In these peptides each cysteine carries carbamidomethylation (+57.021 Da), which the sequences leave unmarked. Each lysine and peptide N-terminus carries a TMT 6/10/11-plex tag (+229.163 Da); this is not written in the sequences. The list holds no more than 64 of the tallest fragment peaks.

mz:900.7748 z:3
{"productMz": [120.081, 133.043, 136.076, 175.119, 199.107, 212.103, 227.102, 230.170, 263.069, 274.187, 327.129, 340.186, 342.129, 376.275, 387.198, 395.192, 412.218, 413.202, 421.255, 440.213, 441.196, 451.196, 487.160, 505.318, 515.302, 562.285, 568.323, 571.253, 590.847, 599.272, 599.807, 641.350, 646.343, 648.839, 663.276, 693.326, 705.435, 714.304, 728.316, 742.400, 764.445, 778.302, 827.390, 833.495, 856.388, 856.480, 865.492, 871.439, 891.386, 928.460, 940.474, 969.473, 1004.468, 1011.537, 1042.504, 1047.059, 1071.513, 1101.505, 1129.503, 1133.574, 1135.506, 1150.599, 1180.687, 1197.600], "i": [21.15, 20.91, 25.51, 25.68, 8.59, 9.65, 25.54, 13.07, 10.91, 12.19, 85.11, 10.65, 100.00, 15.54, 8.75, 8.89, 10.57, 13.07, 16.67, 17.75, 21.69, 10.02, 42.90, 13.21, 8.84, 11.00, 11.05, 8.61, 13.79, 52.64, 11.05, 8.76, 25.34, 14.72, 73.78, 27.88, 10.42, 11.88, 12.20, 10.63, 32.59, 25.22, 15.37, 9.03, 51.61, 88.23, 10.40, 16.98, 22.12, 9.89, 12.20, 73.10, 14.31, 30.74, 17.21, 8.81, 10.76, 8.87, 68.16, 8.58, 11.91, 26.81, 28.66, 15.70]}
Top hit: FYTTEGNFDM[Oxidation]VGNNTPVFFVR
Confidence in the match: 99%
PTMs: oxidation on M10 | Molecular formula: C121[13C]4H179N28[15N]O36S | Calculated monoisotopic mass: 2699.2893 Da | Precursor mass error: +4.9 ppm | Cleavages seen: 12 of 20 | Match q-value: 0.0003 | Measured neutral mass: 2699.303 Da
Fragment matches:
175.12: y1
274.19: y2
421.26: y3
568.32: y4
764.45: y6
865.49: y7
1150.60: y10
641.35: b3
742.40: b4
871.44: b5
928.46: b6
1042.50: b7
1133.57: y10-NH3
120.08: imm F
136.08: imm Y
230.17: tag ion
Probable co-eluting peptide: TACMYICPNDLMILDPDEM[Oxidation]R/3 at m/z 901.75, with y3 451.20, b3 562.29, y5 663.28, b4 693.33, y6 778.30, b5 856.39, y7 891.39, b6 969.47, y8 1004.47, b7 1129.50, y9 1135.51

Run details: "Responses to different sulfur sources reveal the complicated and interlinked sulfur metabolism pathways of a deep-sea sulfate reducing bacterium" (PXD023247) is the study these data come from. The biological source of the sample is Oceanidesulfovibrio marinus. The sample: run type: fraction series; strain: CS1; material: cells. The digestion used trypsin. Fragmentation: HCD; instrument: Q Exactive Plus.